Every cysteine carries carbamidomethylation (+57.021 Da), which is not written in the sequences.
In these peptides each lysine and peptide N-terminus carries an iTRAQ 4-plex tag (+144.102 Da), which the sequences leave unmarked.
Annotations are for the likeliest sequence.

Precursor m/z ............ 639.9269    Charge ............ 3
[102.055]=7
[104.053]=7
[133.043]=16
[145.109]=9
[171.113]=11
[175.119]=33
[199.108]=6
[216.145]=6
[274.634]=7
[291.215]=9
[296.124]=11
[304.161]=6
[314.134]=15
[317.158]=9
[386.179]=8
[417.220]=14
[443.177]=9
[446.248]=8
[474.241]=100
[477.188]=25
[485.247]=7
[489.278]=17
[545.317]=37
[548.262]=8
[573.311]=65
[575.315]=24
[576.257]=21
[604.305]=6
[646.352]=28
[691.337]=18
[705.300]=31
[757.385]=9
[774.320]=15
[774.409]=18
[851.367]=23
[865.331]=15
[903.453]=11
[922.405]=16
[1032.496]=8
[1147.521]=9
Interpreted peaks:
y1 175.119
y4 489.278
y5 604.305
y6 691.337
y7 851.367
y8 922.405
b2 317.158
b3 477.188
b4 576.257
b5 705.300
b6 865.331
a4 548.262
imm E 102.055
imm M 104.053
imm C(cam) 133.043
tag ion 145.109
First choice: GDCVECMACSDNTVR
Assignment confidence: 99%
Modifications: only the fixed ones
Monoisotopic mass: 1916.7607 Da
Intensity explained: 37%
Bond coverage: 11 of 14
From protein: Mannose-6-phosphate isomerase (Mpi, Q924M7)
Residues: 281-295
Observed mass: 1916.759 Da

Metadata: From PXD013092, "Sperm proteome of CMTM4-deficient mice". This one is from Mus musculus. Experimental condition: material: sperm; itraq mix: Cmtm4 knockout and wild type. The digesting enzyme was trypsin. Spectra were acquired on Q Exactive.